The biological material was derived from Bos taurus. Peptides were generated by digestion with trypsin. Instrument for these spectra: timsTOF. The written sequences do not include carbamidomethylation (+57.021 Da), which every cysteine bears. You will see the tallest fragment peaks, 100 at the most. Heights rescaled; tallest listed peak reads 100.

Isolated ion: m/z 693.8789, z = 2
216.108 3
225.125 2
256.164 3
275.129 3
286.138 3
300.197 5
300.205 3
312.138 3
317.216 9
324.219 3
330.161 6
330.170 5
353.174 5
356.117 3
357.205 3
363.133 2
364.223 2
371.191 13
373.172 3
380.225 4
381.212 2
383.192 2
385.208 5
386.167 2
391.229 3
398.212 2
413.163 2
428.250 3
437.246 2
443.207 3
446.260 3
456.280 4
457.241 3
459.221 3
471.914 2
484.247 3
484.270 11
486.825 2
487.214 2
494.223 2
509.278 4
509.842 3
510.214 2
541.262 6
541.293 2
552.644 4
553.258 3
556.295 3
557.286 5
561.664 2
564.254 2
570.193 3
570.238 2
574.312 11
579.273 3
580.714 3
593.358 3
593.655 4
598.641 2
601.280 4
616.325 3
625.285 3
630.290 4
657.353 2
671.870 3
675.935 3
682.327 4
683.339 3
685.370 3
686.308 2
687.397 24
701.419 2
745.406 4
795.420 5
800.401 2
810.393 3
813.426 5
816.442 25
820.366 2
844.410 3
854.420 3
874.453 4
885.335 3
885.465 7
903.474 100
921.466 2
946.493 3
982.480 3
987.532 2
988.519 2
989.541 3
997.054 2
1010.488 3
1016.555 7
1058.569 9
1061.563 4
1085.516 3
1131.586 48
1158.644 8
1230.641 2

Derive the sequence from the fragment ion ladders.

Since the precursor at m/z 693.8789 has charge 2+, its neutral mass is 1385.743 Da.

y ladder, read from the C-terminal end, beginning with water plus a proton (19.018):
y(n) 317.216: +298.198 = a gap, left open
y(n) 446.260: +129.044 = E
y(n) 574.312: +128.052 = Q
y(n) 687.397: +113.085 = L/I
y(n) 816.442: +129.045 = E
y(n) 903.474: +87.032 = S
y(n) 1016.555: +113.081 = L/I
y(n) 1131.586: +115.031 = D
y(n) 1230.641: +99.055 = V
Step from the last y ion to MH+: 156.11 = a mass that would fit R, or G + V

The b-ion series, read from the N-terminus, with a start of 1.007 (one proton):
b(n) 256.164: +255.157 = a mass that would fit R + V
b(n) 371.191: +115.027 = D
b(n) 484.270: +113.079 = L/I
b(n) 813.426: +329.156 = a gap, left open

That gives <156.11>VDLSELQE<298.198>; these steps do not settle the rest. I and L are not distinguished.

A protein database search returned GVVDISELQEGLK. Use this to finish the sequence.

156.11 Da is GV, whose residues add up to 156.090.
298.198 Da is GLK, whose residues add up to 298.200.
Whole peptide: calculated 1385.740 Da, measured 1385.743.

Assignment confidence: 0.99
Explained peaks: [(256.164, "b3"), (317.216, "y3"), (330.161, "int. ISE"), (353.174, "b4-H2O"), (371.191, "b4"), (428.250, "y4-H2O"), (446.260, "y4"), (456.280, "a5"), (484.270, "b5"), (556.295, "y5-H2O"), (557.286, "y5-NH3"), (574.312, "y5"), (682.327, "b7-H2O"), (685.370, "precursor-NH3^2"), (687.397, "y6"), (795.420, "b8-H2O"), (813.426, "b8"), (816.442, "y7"), (885.465, "y8-H2O"), (903.474, "y8"), (1016.555, "y9"), (1131.586, "y10"), (1230.641, "y11")]